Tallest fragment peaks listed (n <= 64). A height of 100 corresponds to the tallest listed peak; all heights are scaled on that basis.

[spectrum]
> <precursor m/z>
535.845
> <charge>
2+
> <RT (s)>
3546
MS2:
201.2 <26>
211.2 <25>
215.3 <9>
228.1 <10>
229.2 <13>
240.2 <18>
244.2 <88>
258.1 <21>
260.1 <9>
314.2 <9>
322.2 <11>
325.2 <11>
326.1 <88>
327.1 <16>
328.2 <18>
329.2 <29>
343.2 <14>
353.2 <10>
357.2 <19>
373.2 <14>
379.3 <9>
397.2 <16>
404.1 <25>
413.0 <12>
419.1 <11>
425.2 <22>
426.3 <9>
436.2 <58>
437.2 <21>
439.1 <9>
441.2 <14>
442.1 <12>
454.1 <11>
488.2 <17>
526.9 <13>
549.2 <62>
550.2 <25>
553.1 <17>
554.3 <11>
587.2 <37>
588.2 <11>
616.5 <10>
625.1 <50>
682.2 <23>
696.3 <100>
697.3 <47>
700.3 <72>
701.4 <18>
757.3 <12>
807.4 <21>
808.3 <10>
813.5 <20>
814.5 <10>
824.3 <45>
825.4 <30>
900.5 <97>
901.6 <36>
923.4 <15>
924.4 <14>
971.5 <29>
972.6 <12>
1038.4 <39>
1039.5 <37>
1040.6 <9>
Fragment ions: 260.1 y_2; 373.2 y_3; 488.2 y_4; 587.2 y_5; 700.3 y_6; 813.5 y_7; 900.5 y_8; 971.5 y_9; 258.1 b_3; 343.2 a_4; 526.9 parent-H2O++; 588.2 y_5 13C; 701.4 y_6 13C; 814.5 y_7 13C; 901.6 y_8 13C; 972.6 y_9 13C
Proposed peptides: {"VASLLVDLLK": "high"}
Elemental formula: C50H91N11O14; Theoretical neutral mass: 1069.6747 Da; Species: Bacillus subtilis; Measured neutral mass: 1069.675 Da; Order taken from the database: L9-K10

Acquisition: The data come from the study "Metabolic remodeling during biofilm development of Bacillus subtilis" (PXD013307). The specimen is from Bacillus subtilis subsp. subtilis NCIB 3610 = ATCC 6051 = DSM 10. Sample details: strain: NCIB 3610; material: pellicle biofilm cells; time: 32 h. Proteins were digested with trypsin. Fragmentation was done with HCD. Fragments were measured at unit resolution, so match them within 0.5 m/z.